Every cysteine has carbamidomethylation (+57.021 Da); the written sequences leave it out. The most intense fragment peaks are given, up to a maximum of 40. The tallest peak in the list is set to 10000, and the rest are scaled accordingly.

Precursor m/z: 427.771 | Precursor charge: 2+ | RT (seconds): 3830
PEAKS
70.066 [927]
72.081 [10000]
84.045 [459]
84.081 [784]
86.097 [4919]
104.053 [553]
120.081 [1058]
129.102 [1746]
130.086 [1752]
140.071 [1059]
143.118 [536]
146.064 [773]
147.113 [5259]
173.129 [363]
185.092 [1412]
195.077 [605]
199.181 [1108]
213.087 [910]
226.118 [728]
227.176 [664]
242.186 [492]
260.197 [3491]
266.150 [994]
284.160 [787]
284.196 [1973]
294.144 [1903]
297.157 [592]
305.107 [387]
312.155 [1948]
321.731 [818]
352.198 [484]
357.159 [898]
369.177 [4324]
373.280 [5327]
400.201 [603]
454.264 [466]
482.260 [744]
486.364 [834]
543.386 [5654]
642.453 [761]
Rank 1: [Gln->pyro-Glu]-QTVGLLLK - 0.99
Mods: cyclisation to pyroglutamate on the N-terminus | Molecular formula: C40H71N9O11 | Cleavages seen: 6 of 7 | From protein: Carboxylic ester hydrolase (PSYICH_LOCUS13449, A0A9P0GKW7) | Measured neutral mass: 853.527 Da | Residues whose order the peaks leave open: Q1-T2
Marked peaks: 147.113 -> y1, 260.197 -> y2, 373.280 -> y3, 486.364 -> y4, 543.386 -> y5, 642.453 -> y6, 321.731 -> y6^2+, 213.087 -> b2, 312.155 -> b3, 369.177 -> b4, 482.260 -> b5, 129.102 -> y1-H2O, 130.086 -> y1-NH3, 242.186 -> y2-H2O, 195.077 -> b2-H2O, 294.144 -> b3-H2O, 84.045 -> a1, 185.092 -> a2, 284.160 -> a3, 454.264 -> a5, 199.181 -> internal-LL-CO, 227.176 -> internal-LL, 284.196 -> internal-GLL, 72.081 -> V immonium, 84.081 -> K-NH3 immonium, 86.097 -> L/I immonium

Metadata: Sample organism: Psylliodes chrysocephalus. Experimental condition: material: whole body, adult females (pool of 4). Proteins were cut into peptides with trypsin. Instrument = Q Exactive; fragmentation = HCD.